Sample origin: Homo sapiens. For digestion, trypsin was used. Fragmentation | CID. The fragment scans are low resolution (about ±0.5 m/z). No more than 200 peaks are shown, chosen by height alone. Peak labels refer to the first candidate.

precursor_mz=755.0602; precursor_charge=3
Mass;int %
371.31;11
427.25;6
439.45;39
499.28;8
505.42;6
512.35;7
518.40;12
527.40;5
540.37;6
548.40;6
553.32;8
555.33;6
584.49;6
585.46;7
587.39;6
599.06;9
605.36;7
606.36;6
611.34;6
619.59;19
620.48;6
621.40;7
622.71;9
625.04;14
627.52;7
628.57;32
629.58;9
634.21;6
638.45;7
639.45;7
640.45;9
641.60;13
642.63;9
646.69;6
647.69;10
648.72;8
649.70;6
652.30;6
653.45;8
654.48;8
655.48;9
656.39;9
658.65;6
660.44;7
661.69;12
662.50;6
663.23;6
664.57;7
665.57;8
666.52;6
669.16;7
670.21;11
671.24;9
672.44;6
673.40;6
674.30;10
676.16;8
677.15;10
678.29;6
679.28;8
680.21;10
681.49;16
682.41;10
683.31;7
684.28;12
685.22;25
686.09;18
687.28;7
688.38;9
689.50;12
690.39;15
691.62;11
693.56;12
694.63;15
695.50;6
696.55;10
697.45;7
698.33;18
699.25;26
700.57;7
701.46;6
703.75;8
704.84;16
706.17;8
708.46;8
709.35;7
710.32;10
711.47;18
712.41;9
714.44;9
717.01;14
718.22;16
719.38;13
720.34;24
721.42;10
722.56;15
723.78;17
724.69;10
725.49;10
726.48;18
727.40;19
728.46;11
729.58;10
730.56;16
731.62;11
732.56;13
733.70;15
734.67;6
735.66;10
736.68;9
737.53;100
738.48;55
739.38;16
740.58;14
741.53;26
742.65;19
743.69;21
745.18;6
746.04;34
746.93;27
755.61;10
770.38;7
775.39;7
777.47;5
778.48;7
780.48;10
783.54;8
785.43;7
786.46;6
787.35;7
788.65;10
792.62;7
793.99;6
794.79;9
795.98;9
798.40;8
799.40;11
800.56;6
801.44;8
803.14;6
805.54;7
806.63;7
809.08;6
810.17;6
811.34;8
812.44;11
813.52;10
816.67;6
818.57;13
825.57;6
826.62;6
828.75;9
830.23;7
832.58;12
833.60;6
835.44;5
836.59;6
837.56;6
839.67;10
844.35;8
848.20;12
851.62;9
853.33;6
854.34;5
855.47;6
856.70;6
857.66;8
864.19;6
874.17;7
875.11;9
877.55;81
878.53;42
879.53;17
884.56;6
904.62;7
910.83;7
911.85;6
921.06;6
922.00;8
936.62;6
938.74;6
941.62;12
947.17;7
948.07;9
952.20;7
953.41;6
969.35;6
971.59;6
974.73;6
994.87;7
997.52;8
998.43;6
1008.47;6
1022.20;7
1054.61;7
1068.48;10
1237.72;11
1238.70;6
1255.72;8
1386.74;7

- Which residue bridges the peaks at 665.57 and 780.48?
  gap=114.91; residue=aspartate (D); residue mass=115.03

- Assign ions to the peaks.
  371.31 (y3 +PVR) | 518.40 (y4 +F) | 665.57 (y5 +F) | 780.48 (y6 +D) | 877.55 (y7 +P) | 439.45 (y7++) | 1008.47 (y8 +M) | 726.48 (y12++) | 818.57 (y14++ +LA) | 875.11 (y15++ +L) | 741.53 (b7) | 812.44 (b8 +A) | 941.62 (b9 +E) | 1054.61 (b10 +L) | 1255.72 (b12 +NS) | 1386.74 (b13 +M) | 628.57 (b12++ or b6) | 878.53 (y7 isotope)

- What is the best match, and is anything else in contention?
  AMLAQLLAELNSMPDFFPVR
Probability correct: 99%
Alternative assignments: none close

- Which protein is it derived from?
  Cell division cycle-associated 7-like protein (CDCA7L, Q96GN5), residues 226 to 245.

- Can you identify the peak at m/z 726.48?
  The m/z 726.48 peak is y12++, meaning the last 12 residues (ELNSMPDFFPVR), charge 2+.

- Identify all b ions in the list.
  b7, b8, b9, b10, b12 and b13.

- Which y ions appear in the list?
  y3, y4, y5, y6, y7, y8, y12, y14 and y15.